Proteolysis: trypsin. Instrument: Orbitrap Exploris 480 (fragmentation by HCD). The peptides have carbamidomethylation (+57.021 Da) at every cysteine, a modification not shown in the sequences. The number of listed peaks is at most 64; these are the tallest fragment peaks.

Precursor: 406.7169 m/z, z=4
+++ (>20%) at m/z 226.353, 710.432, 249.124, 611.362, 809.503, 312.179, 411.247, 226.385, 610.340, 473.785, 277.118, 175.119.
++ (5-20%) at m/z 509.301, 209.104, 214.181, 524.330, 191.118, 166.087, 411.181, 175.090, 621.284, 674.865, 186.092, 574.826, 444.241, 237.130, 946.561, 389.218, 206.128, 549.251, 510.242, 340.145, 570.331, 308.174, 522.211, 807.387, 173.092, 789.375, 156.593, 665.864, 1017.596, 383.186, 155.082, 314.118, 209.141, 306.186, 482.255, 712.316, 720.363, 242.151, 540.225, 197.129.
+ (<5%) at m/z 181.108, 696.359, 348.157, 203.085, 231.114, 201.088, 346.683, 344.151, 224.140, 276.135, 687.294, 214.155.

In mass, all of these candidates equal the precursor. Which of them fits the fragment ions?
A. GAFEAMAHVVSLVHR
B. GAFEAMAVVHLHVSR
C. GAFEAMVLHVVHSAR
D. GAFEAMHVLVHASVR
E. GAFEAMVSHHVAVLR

A

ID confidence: secure
Ions assigned:
ion	m/z
y1	175.119
y2	312.179
y2++	156.593
y3	411.247
y3++	206.128
y4	524.330
y5	611.362
y5++	306.186
y6	710.432
y7	809.503
y8	946.561
y8++	473.785
y9	1017.596
y9++	509.301
y10++	574.826
y11++	610.340
y12++	674.865
b3	276.135
y12-H2O++	665.864
int EA-CO	173.092
int AM-CO	175.090
int AH-CO	181.108
int EA	201.088
int AM	203.085
int AH	209.104
int FE-CO	249.124
int FE	277.118
int AHV	308.174
int MAH	340.145
int AFE	348.157
int AMAH	411.181